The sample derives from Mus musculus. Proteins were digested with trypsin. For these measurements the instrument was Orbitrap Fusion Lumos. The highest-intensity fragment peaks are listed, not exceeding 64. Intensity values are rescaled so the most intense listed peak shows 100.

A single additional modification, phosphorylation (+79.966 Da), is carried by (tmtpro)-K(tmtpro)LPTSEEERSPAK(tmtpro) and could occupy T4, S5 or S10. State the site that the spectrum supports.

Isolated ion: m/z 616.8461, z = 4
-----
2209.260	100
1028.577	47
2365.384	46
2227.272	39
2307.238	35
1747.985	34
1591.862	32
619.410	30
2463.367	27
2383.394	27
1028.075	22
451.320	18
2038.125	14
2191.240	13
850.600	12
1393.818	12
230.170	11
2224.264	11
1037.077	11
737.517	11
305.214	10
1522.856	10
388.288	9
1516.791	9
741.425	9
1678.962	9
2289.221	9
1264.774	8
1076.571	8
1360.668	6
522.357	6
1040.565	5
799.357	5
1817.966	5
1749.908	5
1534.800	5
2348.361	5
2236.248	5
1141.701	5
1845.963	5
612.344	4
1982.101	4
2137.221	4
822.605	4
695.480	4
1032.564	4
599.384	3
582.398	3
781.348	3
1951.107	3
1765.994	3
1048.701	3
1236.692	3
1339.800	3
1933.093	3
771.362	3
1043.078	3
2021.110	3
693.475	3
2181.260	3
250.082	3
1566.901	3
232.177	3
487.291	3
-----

The modification is assigned to S10: (tmtpro)-K(tmtpro)LPTSEEERS(ph)PAK(tmtpro). Take b7 at 1393.818, b8 at 1522.856 and b9 at 1678.962: this evidence fits S10 and not S5. b7 at 1393.818, b8 at 1522.856 and b9 at 1678.962 can be explained by S10 but not by T4.

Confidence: 0.99
Identified fragments:
y1: 451.320
y2: 522.357
y3: 619.410
b1: 737.517
b2: 850.600
b4: 1048.701
b6: 1264.774
b7: 1393.818
b8: 1522.856
b9: 1678.962
b10: 1845.963
y6-H3PO4++: 487.291
y11-H3PO4: 1516.791
b10-H3PO4: 1747.985
a2: 822.605
a10: 1817.966
p-H2O++++: 612.344
cleaved tag: 305.214